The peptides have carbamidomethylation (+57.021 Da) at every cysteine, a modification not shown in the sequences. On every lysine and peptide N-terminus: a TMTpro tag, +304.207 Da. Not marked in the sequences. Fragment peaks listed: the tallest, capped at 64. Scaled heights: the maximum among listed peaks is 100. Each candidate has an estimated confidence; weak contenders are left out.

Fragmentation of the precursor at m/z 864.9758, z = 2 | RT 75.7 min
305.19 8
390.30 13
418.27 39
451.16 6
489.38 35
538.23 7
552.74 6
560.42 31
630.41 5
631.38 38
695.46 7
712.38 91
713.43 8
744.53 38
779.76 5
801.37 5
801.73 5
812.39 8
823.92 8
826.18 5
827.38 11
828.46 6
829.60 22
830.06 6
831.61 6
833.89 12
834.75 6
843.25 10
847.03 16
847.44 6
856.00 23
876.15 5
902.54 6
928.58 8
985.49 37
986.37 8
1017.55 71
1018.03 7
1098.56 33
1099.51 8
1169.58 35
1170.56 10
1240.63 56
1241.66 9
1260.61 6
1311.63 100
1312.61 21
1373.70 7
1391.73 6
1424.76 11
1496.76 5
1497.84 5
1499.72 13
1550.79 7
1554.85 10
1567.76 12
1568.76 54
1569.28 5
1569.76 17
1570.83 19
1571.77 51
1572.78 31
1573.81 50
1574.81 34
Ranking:
  LAAALGTDSSSLYR	confident
Molecular formula: C69[13C]7H126N18[15N]2O25
Mass error: -0.5 ppm
Matched intensity: 63%
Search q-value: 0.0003
Taxon: Streptomyces formicae
Order not shown by the fragments: none
Fragment annotation:
y3+ 451.16
y4+ 538.23
y6+ 712.38
y7+ 827.38
y8+ 928.58
y9+ 985.49
y10+ 1098.56
y11+ 1169.58
y12+ 1240.63
y13+ 1311.63
b1+ 418.27
b2+ 489.38
b3+ 560.42
b4+ 631.38
b5+ 744.53
b6+ 801.73
b7+ 902.54
b8+ 1017.55
b12+ 1391.73
b13+ 1554.85
y6-NH3+ 695.46
b11-H2O+ 1260.61
b12-H2O+ 1373.70
a1+ 390.30
parent-H2O++ 856.00
y6+ isotope 713.43
y7+ isotope 828.46
y9+ isotope 986.37
y10+ isotope 1099.51
y11+ isotope 1170.56
y12+ isotope 1241.66
y13+ isotope 1312.61

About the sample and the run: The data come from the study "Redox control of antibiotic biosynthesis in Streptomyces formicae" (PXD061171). The biological material was derived from Streptomyces formicae. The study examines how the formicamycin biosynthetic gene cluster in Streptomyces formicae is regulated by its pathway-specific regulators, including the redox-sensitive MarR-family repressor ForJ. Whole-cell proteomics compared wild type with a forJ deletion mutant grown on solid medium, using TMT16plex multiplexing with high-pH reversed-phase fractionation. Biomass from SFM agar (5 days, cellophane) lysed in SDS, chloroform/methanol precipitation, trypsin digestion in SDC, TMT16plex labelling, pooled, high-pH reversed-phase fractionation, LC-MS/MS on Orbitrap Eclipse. Conditions of this sample: material: whole-cell biomass; medium: SFM agar; time: 5 days growth. Proteins were digested with trypsin. The fragmentation method was CID, and the measurements were made on Orbitrap Eclipse. Fragments were measured at unit resolution, so match them within 0.5 m/z.